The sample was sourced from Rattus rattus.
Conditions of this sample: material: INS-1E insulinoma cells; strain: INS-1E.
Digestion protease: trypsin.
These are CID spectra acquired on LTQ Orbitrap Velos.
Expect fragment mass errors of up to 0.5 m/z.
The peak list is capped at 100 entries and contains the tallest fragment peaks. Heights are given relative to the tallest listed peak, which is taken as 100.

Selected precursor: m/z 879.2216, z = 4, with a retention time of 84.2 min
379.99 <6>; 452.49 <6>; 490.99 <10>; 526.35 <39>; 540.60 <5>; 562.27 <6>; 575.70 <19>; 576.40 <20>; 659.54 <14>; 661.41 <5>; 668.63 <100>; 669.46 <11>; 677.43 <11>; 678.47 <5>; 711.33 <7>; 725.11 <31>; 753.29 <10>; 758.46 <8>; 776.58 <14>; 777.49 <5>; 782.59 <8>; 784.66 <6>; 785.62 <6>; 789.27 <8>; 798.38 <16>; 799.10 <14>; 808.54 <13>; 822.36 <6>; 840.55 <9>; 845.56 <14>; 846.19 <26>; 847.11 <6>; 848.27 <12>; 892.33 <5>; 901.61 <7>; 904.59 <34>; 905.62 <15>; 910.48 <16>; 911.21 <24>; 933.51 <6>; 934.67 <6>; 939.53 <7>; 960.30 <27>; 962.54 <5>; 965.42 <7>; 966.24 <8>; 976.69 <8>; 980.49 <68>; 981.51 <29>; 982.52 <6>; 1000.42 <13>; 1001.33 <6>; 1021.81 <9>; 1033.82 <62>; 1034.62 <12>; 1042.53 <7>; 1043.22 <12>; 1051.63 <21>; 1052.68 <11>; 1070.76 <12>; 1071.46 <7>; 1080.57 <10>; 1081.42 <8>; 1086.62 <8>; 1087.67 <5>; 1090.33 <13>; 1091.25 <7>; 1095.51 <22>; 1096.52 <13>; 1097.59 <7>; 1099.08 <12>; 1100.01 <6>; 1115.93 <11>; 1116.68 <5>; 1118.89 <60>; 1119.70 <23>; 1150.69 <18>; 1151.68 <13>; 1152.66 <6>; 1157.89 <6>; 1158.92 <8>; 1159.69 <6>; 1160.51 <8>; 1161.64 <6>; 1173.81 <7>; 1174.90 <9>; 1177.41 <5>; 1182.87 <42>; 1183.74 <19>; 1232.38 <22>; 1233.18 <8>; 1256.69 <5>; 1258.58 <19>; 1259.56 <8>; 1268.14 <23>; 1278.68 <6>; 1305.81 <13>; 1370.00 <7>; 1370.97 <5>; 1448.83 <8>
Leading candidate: [+304.2054]-SALTVQFVQGIFVEK[+304.2054]YDPTIEDSYR
Estimated confidence: near certain
Mods: an iTRAQ 8-plex tag on the N-terminus and an iTRAQ 8-plex tag on K15; Calculated mass: 3512.8653 Da; Mass error: -2.3 ppm; Backbone bonds with an ion: 15 of 24; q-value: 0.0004; Measured neutral mass: 3512.857 Da
Annotation:
668.63 → b10²⁺
980.49 → y8
1033.82 → y14²⁺
1118.89 → y16²⁺
1182.87 → y17²⁺
526.35 → b7²⁺
904.59 → b6
725.11 → b11²⁺
981.51 → y8+i
960.30 → y13²⁺
846.19 → y11²⁺
1095.51 → y9
1232.38 → y18²⁺
1051.63 → b7
576.40 → b3
1258.58 → y10
1150.69 → b8
798.38 → b12²⁺
910.48 → y12²⁺
905.62 → b6+i
776.58 → b5
1151.68 → b8+i
1090.33 → y15²⁺
1305.81 → y19²⁺
1096.52 → y9+i
848.27 → b13²⁺
677.43 → b4
1052.68 → b7+i
490.99 → y8²⁺
1448.83 → b11
758.46 → b5-H2O
1259.56 → y10+i
1278.68 → b9
962.54 → y8-H2O
678.47 → b4+i
777.49 → b5+i